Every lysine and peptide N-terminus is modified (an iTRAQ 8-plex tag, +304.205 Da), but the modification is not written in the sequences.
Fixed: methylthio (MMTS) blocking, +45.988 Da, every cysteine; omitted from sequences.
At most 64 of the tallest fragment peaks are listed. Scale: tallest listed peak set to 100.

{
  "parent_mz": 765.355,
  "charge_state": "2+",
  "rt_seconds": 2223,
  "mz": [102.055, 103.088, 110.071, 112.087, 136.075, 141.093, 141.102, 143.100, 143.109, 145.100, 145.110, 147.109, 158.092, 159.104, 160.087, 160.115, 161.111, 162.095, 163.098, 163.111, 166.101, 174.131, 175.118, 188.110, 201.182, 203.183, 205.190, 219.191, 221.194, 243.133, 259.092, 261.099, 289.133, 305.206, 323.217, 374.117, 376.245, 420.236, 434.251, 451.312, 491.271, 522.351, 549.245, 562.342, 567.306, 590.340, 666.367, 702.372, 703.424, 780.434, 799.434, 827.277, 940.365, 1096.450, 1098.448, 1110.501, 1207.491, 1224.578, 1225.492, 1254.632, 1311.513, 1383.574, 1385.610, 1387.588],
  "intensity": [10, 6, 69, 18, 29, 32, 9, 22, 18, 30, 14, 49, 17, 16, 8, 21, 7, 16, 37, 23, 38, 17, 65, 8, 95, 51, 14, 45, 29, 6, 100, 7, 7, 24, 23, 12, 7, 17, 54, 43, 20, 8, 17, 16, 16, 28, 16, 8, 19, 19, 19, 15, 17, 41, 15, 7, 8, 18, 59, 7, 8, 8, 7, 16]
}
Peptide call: EGVLCEENMR, secure
PTMs: only the fixed ones; Elemental formula: C54[13C]7H104N17[15N]O21S3; Theoretical neutral mass: 1528.6991 Da; Explained intensity: 23%; Bonds covered: 7 of 9; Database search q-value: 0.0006; Organism: Trichinella pseudospiralis; Measured neutral mass: 1528.695 Da
Marked peaks: 175.118 = y1; 549.245 = y4; 827.277 = y6; 940.365 = y7; 1096.450 = y9; 434.251 = b1; 491.271 = b2; 590.340 = b3; 703.424 = b4; 1110.501 = b7; 158.092 = y1-17; 289.133 = y2-17; 562.342 = a3; 102.055 = E immonium; 112.087 = R-17 immonium

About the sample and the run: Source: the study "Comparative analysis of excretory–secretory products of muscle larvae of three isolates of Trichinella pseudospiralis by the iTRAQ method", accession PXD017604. Origin (species): Trichinella pseudospiralis. The sample: material: excretory-secretory products of muscle larvae; time: muscle larva stage; isolates mixed: USA, Australia, Russia (2 channels each). Proteolysis was carried out with trypsin. Acquisition was done on Q Exactive.